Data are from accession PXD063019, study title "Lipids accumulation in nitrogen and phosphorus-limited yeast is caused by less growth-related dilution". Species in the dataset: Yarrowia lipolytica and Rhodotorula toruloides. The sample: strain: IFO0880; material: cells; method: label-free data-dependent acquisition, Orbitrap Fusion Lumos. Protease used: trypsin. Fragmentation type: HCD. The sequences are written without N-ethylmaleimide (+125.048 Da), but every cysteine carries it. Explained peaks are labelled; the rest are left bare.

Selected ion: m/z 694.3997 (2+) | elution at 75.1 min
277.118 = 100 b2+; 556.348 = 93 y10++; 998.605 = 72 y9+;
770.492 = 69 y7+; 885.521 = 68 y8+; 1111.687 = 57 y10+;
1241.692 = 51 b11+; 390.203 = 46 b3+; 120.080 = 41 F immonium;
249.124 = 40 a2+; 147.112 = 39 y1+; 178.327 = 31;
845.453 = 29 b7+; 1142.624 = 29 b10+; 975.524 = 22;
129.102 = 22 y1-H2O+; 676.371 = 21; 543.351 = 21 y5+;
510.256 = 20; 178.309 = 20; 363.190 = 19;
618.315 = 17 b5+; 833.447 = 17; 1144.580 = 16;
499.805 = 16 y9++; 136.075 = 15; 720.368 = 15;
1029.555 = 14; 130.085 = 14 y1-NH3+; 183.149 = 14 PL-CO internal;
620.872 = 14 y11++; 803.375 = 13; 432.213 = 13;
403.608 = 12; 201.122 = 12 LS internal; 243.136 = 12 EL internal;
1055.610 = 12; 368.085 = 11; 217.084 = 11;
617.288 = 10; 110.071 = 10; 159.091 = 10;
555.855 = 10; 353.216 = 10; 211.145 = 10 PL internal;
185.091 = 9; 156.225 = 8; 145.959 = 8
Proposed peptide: FELLDARPLSVK
Chance of being right: 99%
Intensity explained: 71%; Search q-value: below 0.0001; Stretches of unproven order: A6-R7, P8-S10